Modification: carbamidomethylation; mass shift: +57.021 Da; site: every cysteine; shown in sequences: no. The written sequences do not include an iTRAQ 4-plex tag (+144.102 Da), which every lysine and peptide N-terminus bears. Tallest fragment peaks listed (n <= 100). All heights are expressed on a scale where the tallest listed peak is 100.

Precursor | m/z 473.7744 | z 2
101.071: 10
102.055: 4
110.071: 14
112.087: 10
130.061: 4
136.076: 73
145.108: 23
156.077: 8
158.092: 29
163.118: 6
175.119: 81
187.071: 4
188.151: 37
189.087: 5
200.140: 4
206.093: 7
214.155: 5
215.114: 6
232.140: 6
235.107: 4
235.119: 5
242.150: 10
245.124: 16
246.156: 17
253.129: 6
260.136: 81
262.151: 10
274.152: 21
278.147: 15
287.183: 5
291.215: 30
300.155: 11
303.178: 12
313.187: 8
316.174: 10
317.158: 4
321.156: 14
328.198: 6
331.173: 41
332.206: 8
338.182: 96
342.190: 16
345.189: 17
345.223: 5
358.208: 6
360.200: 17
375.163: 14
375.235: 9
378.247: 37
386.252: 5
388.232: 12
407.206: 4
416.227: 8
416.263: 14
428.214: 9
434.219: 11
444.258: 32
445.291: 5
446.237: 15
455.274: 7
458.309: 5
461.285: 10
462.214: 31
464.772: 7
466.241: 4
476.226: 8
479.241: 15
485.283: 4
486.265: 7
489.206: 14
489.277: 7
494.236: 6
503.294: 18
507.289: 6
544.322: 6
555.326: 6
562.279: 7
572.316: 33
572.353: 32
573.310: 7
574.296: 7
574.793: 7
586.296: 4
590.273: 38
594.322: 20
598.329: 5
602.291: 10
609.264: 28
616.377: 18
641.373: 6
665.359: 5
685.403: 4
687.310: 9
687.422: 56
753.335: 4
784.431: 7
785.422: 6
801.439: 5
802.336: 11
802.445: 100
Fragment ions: 175.119 y1 +R; 262.151 y2 +S; 375.235 y3 +I; 503.294 y4 +Q; 616.377 y5 +L; 260.136 b1 +D; 331.173 b2 +A; 444.258 b3 +L; 572.316 b4 +Q; 685.403 b5 +I; 158.092 y1-NH3; 245.124 y2-NH3; 358.208 y3-NH3; 485.283 y4-H2O; 486.265 y4-NH3; 232.140 a1; 303.178 a2; 416.263 a3; 544.322 a4; 464.772 parent-H2O^2; 313.187 int(ALQ); 101.071 immonium Q; 112.087 immonium R-NH3; 145.108 intact tag
Best hit: DALQISR [85%] or DALQLSR [10%]
Mass alone cannot separate the I and L versions.
Mods: only the fixed ones
Theoretical neutral mass: 945.5365 Da
Error: -2.4 ppm
Share of listed intensity explained: 30%
Neutral mass: 945.534 Da
Residues whose order the peaks leave open: none

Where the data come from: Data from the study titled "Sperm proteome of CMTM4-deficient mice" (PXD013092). Sample: Mus musculus. The protease used was trypsin. Measurements were performed with Q Exactive as the instrument.